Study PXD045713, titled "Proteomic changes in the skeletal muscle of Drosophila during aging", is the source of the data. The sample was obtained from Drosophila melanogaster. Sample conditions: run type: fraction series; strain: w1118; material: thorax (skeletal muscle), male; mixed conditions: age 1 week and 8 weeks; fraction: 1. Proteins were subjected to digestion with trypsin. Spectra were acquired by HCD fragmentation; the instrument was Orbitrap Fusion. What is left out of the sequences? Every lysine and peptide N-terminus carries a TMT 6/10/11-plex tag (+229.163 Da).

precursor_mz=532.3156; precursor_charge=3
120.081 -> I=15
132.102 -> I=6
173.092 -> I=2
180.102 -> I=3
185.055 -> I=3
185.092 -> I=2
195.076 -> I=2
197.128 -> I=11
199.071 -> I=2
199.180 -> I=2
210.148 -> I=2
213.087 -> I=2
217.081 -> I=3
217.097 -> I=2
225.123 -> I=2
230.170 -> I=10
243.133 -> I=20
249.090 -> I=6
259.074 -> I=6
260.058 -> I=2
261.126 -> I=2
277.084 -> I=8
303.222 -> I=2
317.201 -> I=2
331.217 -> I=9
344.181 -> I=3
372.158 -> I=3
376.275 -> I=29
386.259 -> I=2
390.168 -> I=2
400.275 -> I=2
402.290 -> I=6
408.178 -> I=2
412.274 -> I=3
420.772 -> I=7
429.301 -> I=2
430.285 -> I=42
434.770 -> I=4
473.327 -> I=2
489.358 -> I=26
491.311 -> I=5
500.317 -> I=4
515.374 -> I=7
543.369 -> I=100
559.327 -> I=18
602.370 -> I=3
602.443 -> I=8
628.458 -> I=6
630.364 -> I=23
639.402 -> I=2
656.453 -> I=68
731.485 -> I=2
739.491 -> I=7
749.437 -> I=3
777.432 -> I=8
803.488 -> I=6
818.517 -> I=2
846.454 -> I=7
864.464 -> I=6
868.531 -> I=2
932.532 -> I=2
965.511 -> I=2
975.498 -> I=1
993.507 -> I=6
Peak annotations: 376.275 [y1], 489.358 [y2], 602.443 [y3], 731.485 [y4], 818.517 [y5], 317.201 [b1], 430.285 [b2], 559.327 [b3], 630.364 [b4], 777.432 [b5], 864.464 [b6], 993.507 [b7], 412.274 [b2-18], 846.454 [b6-18], 975.498 [b7-18], 402.290 [a2], 602.370 [a4], 749.437 [a5], 965.511 [a7], 120.081 [Imm-F], 230.170 [tag ion]
Peptide call: SLEAFSELIK
Certainty: fairly high
Elemental formula: C68[13C]8H125N13[15N]2O21
Intensity explained: 40%
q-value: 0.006
Protein: CLIP-associating protein (chb, Q9NBD7)
Location: 69-78
Observed mass: 1593.925 Da
Order taken from the database: none